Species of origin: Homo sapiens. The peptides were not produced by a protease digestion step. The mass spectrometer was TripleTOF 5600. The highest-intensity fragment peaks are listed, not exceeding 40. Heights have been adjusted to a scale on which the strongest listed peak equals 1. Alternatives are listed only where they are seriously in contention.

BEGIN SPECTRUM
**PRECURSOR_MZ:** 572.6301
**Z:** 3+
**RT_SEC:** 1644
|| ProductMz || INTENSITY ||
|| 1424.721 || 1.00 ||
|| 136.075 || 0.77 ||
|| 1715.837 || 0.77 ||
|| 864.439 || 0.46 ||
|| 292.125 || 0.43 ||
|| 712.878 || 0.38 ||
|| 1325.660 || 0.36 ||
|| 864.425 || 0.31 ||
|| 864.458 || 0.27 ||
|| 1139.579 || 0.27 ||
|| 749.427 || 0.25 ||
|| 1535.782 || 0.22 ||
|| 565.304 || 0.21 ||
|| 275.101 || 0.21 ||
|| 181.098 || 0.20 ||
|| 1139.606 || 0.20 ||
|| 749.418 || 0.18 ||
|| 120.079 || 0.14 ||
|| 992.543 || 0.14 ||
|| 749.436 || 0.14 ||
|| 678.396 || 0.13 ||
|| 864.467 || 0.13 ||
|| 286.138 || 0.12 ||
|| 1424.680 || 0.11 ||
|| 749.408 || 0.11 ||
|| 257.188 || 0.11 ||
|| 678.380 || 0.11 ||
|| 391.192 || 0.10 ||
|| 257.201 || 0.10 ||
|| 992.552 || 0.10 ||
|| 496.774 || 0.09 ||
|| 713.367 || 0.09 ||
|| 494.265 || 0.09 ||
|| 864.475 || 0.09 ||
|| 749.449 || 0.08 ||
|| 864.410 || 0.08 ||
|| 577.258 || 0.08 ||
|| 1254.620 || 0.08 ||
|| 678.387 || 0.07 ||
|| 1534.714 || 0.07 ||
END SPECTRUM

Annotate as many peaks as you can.
ion	m/z
y4	494.265
y5	565.304
y6	678.396
y7	749.427
y8	864.458
y9	992.552
y9++	496.774
y10	1139.606
y11	1254.620
y12	1325.660
y13	1424.721
y13++	712.878
b2	292.125
b3	391.192
b5	577.258
y14-NH3	1535.782
b2-NH3	275.101
int(VAD)	286.138
Imm-F	120.079
Imm-Y	136.075

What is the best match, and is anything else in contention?
YQVADFKDALARVYG 99%

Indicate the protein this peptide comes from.
Ribonuclease T2 (RNASET2, O00584), residues 163 to 177.